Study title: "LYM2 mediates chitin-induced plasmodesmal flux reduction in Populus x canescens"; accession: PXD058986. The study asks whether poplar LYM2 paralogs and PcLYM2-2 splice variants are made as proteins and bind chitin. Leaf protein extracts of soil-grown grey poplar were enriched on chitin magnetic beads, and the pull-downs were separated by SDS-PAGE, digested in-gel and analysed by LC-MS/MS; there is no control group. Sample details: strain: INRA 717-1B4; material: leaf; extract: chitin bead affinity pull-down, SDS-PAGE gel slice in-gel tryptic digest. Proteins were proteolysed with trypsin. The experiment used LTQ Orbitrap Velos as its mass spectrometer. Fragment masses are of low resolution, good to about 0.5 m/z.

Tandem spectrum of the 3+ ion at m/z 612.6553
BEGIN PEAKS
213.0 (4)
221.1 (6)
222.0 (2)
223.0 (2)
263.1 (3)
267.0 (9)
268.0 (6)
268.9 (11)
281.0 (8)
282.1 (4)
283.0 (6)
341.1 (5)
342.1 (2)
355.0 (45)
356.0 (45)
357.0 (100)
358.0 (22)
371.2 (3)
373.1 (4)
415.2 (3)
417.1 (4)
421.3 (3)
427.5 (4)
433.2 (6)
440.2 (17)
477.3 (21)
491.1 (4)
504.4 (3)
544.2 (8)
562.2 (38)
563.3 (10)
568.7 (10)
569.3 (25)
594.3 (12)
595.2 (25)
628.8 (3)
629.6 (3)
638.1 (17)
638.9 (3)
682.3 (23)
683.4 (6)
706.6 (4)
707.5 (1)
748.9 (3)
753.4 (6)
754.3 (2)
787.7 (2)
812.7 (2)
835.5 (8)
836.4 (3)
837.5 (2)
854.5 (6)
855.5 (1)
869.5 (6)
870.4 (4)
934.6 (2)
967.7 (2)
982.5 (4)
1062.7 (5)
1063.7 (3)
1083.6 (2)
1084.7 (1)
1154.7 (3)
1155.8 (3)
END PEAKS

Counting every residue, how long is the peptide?
It contains 17 residues.

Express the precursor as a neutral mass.
The m/z less the proton mass (1.00728), all multiplied by 3, is 1834.944 Da.

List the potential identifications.
1. FDEGLPPILTALEVQGH, probability 99%

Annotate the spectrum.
{"y(2)": 213.0, "b(2)": 263.1, "y(3)": 341.1, "y(4)": 440.2, "b(5)-H2O": 544.2, "b(5)": 562.2, "b(5) 13C": 563.3, "b(11)-H2O++": 568.7, "y(5)": 569.3, "y(12)++": 638.1, "y(6)": 682.3, "y(6) 13C": 683.4, "y(7)": 753.4, "y(7) 13C": 754.3, "y(15)++": 787.7, "y(8)": 854.5, "y(8) 13C": 855.5, "b(8)": 869.5, "b(8) 13C": 870.4, "b(9)": 982.5, "y(10)-H2O": 1062.7, "y(10)-H2O 13C": 1063.7, "b(10)": 1083.6, "b(10) 13C": 1084.7, "b(11)": 1154.7, "b(11) 13C": 1155.8}

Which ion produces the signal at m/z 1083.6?
mz=1083.6; ion=b(10); description=the first 10 residues (FDEGLPPILT), charge 1+

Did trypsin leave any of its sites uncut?
None.

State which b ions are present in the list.
b2, b5, b8, b9, b10 and b11.